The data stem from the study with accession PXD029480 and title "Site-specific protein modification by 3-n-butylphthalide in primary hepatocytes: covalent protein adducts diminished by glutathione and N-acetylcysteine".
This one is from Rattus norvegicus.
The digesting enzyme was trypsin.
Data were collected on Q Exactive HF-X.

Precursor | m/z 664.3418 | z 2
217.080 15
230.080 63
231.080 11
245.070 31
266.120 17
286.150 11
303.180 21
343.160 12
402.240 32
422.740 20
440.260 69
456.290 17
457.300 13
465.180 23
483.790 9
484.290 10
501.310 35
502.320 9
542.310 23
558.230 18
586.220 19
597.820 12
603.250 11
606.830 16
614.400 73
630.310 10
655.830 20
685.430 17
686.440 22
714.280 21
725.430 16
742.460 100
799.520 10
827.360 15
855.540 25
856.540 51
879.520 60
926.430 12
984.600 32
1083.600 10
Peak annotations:
m/z 303.180: y2 +QR
m/z 402.240: y3 +V
m/z 501.310: y4 +V
m/z 614.400: y5 +L
m/z 742.460: y6 +Q
m/z 879.520: y7 +H
m/z 440.260: y7(2+)
m/z 1083.600: y9 +GF
m/z 542.310: y9(2+)
m/z 606.830: y10(2+) +E
m/z 586.220: b5
m/z 714.280: b6 +Q
m/z 827.360: b7 +L
m/z 926.430: b8 +V
m/z 286.150: y2-NH3
m/z 484.290: y4-NH3
m/z 725.430: y6-NH3
m/z 597.820: y10-H2O(2+)
m/z 217.080: a2
m/z 558.230: a5
m/z 655.830: parent-NH3(2+)
Sequences that fit:
- DEGFHQLVVQR (prob. 0.99)
Formula: C58H90N18O18 | Theoretical neutral mass: 1326.6680 Da | Mass error: +0.8 ppm | Share of listed intensity explained: 60% | Bonds covered: 8 of 10 | Organism: Rattus norvegicus | Order not shown by the fragments: G3-F4, Q10-R11